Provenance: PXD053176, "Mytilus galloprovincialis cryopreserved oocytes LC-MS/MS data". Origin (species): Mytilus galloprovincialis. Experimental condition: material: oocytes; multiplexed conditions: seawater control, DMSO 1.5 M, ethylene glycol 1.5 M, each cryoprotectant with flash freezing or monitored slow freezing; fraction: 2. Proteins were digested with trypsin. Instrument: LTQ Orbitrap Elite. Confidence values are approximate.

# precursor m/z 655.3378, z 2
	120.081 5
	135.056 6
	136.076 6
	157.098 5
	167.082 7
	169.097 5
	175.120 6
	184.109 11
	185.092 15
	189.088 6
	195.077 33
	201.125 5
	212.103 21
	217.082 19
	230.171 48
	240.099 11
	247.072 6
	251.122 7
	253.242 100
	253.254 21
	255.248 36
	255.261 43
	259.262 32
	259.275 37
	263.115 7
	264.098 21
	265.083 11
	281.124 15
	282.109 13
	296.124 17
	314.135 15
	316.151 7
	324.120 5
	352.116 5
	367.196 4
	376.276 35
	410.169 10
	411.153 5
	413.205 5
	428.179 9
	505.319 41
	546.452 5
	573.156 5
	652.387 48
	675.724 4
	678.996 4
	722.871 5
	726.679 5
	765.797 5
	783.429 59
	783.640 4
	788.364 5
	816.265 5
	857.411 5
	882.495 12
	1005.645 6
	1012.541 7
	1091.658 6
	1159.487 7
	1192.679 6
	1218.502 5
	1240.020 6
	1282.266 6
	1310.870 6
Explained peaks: 783.429 [y4], 230.171 [tag ion], 652.387 [y3], 505.319 [y2], 376.276 [y1], 195.077 [b2-NH3], 212.103 [b2], 296.124 [int. PSE-H2O], 314.135 [int. PSE], 281.124 [b3-H2O], 282.109 [b3-NH3], 882.495 [y5], 184.109 [a2], 410.169 [b4-H2O], 428.179 [b4], 316.151 [int. SEV], 120.081 [immonium F], 411.153 [b4-NH3], 413.205 [int. PSEV]
Candidate sequences:
1. NPSEVMFEK[TMT6plex] (prob. 0.99)
Mods: a TMT 6/10/11-plex tag on K9
Precursor mass error: +1.8 ppm
Protein match: Glutathione S-transferase kappa (MGAL_10B065926, A0A8B6DPN9)
Protein positions: 89-97
Taxon: Mytilus galloprovincialis
Neutral mass: 1308.661 Da